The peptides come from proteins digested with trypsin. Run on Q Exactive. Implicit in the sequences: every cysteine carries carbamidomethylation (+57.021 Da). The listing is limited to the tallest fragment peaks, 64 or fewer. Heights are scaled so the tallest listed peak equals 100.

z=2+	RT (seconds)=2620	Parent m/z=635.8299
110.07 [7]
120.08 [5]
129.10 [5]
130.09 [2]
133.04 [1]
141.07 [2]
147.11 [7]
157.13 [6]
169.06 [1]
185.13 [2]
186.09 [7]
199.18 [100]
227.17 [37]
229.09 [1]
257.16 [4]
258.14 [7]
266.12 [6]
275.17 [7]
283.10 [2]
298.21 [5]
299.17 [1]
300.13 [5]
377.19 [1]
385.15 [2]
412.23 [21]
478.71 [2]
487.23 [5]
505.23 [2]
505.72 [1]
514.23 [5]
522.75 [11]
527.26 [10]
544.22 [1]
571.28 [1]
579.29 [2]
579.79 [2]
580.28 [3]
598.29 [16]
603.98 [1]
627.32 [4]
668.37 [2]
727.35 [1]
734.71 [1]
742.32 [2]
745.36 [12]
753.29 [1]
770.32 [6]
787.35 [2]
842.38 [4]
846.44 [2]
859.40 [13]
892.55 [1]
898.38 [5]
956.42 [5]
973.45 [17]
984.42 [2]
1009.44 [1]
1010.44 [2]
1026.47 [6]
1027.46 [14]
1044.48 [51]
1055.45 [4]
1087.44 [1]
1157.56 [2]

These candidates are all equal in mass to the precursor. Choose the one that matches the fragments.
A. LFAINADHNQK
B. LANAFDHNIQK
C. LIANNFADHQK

C fits best. Compare the matched b and y ions: 4 for A, 6 for B and 15 for C.

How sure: confident
Peak annotations: 110.07 is imm(H); 120.08 is imm(F); 129.10 is y(1)-H2O; 130.09 is y(1)-NH3; 147.11 is y(1); 157.13 is IA-CO internal; 185.13 is IA internal; 186.09 is AN internal; 199.18 is a(2); 227.17 is b(2); 229.09 is NN internal; 257.16 is y(2)-H2O; 258.14 is y(2)-NH3; 266.12 is HQ internal; 275.17 is y(2); 298.21 is b(3); 299.17 is IAN internal; 300.13 is ANN internal; 412.23 is y(3); 478.71 is y(8)-NH3++; 487.23 is y(8)++; 514.23 is y(9)-NH3++; 522.75 is y(9)++; 527.26 is y(4); 579.29 is y(10)++; 579.79 is y(10)++ isotope; 580.28 is y(5)-H2O; 598.29 is y(5); 627.32 is parent-NH3++; 727.35 is y(6)-H2O; 745.36 is y(6); 842.38 is y(7)-NH3; 859.40 is y(7); 956.42 is y(8)-NH3; 973.45 is y(8); 1026.47 is y(9)-H2O; 1027.46 is y(9)-NH3; 1044.48 is y(9); 1157.56 is y(10)